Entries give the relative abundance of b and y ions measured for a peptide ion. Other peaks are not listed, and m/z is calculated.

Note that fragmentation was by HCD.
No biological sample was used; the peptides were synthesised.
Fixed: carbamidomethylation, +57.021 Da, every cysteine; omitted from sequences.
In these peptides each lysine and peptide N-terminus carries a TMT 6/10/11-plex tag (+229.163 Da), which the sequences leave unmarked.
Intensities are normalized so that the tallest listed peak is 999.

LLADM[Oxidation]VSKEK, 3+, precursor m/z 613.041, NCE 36
343.254 674 b1
376.276 314 y1
431.792 232 y3^2+
456.338 383 b2
475.308 256 y4^2+
505.318 197 y2
524.842 232 y5^2+
527.375 221 b3
598.360 290 y6^2+
642.402 999 b4
655.873 58 y7^2+
666.902 35 b8^2+
691.392 116 y8^2+
731.423 81 b9^2+
747.934 174 y9^2+
789.438 46 b5
862.576 70 y3
888.506 23 b6
949.608 174 y4
1048.677 46 y5

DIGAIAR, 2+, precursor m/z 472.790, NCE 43
175.119 799 y1
246.156 70 y2
345.197 460 b1
359.240 40 y3
430.277 110 y4
458.281 130 b2
487.299 130 y5
515.303 599 b3
586.340 999 b4
600.383 689 y6
699.424 180 b5
770.461 40 b6

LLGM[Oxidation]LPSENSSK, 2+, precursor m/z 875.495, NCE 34
343.254 749 b1
376.276 320 y1
456.338 539 b2
463.308 170 y2
489.259 30 y7^2+
513.360 290 b3
545.801 20 y8^2+
550.340 170 y3
660.395 310 b4
664.383 260 y4
773.479 260 b5
793.425 70 y5
880.457 80 y6
977.510 999 y7
1090.594 170 y8
1294.651 60 y10
1407.735 60 y11

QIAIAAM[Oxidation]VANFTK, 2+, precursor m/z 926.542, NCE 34
358.229 999 b1
376.276 450 y1
471.313 689 b2
477.323 340 y2
542.350 969 b3
624.392 200 y3
655.434 709 b4
726.471 490 b5
738.435 240 y4
797.508 320 b6
809.472 300 y5
908.540 170 y6
944.544 80 b7
1043.612 50 b8
1055.576 30 y7
1114.649 30 b9
1126.613 60 y8
1197.650 90 y9
1228.692 20 b10
1310.734 30 y10
1381.771 30 y11
1494.855 10 y12

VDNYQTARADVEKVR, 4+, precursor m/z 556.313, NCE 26
175.119 140 y1
316.226 130 y3^2+
329.239 20 b1
380.748 10 y4^2+
424.924 10 y9^3+
430.282 999 y5^2+
444.266 110 b2
487.795 20 y6^2+
523.314 30 y7^2+
558.308 90 b3
589.312 20 b8^2+
593.662 180 y13^3+
632.004 20 y14^3+
650.355 70 b13^3+
682.344 460 b10^2+
683.377 260 b14^3+
687.407 10 y10^2+
721.372 30 b4
796.399 40 b12^2+

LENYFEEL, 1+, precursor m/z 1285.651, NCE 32
132.102 10 y1
343.254 519 b1
472.297 799 b2
586.340 999 b3
749.403 989 b4
896.472 629 b5
1025.514 659 b6
1154.557 460 b7

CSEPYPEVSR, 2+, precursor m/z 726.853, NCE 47
175.119 839 y1
262.151 200 y2
361.219 360 y3
390.201 559 b1
477.233 440 b2
490.262 40 y4
587.315 240 y5
606.275 999 b3
703.328 260 b4
750.378 50 y6
847.431 390 y7
866.392 260 b5
976.473 20 y8
1063.505 30 y9
1092.487 30 b7

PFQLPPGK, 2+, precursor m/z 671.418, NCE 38
314.205 10 y4^2+
327.223 10 b1
376.276 140 y1
433.297 90 y2
474.291 150 b2
530.350 240 y3
602.350 589 b3
627.403 999 y4
715.434 290 b4
740.487 80 y5
812.487 10 b5
868.545 10 y6

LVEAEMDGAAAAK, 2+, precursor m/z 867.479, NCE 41
343.254 999 b1
376.276 500 y1
442.323 470 b2
447.313 310 y2
518.350 240 y3
571.365 619 b3
589.387 180 y4
642.402 290 b4
660.424 50 y5
717.446 280 y6
771.445 340 b5
832.473 70 y7
902.485 60 b6
963.513 50 y8
1017.512 170 b7
1074.534 130 b8
1092.556 20 y9
1145.571 110 b9
1163.593 30 y10
1216.608 60 b10
1287.645 20 b11
1292.635 20 y11
1391.704 10 y12

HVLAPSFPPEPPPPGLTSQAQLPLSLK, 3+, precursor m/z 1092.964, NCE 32
325.713 20 b4^2+
367.229 110 b1
376.276 190 y1
393.768 10 y5^2+
417.755 30 b6^2+
466.298 180 b2
489.360 80 y2
491.290 40 b7^2+
539.816 30 b8^2+
576.392 140 y3
579.382 250 b3
650.419 809 b4
652.864 40 b10^2+
689.476 30 y4
701.390 50 b11^2+
749.916 110 b12^2+
786.529 789 y5
798.443 10 b13^2+
834.503 110 b6
841.506 40 y14^2+
875.480 30 b15^2+
890.033 629 y15^2+
899.613 160 y6
938.559 390 y16^2+
981.572 549 b7
987.085 999 y17^2+
1027.671 80 y7
1078.625 40 b8
1090.091 20 b19^2+
1098.708 100 y8
1125.610 20 b20^2+
1148.659 120 y20^2+
1189.639 20 b21^2+
1226.767 20 y9
1304.720 380 b10
1313.799 30 y10
1401.773 40 b11
1414.847 30 y11
1682.005 40 y14
1779.058 40 y15
1876.110 20 y16

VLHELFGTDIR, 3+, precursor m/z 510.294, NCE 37
175.119 140 y1
288.203 999 y2
290.194 779 b3^2+
329.239 180 b1
354.716 959 b4^2+
403.230 20 y3
411.258 210 b5^2+
442.323 699 b2
484.792 20 b6^2+
504.278 30 y4
513.303 20 b7^2+
544.280 20 y9^2+
561.299 260 y5
579.382 270 b3
621.340 20 b9^2+
708.367 310 y6
821.452 150 y7
950.494 60 y8

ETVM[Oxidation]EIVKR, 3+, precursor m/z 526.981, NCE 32
175.119 579 y1
316.226 53 y3^2+
359.213 210 b1
372.768 999 y4^2+
437.290 105 y5^2+
460.260 210 b2
559.329 526 b3
560.341 105 y7^2+
610.865 158 y8^2+
702.912 368 b8^2+
706.364 158 b4
835.407 368 b5
873.572 53 y5
948.491 105 b6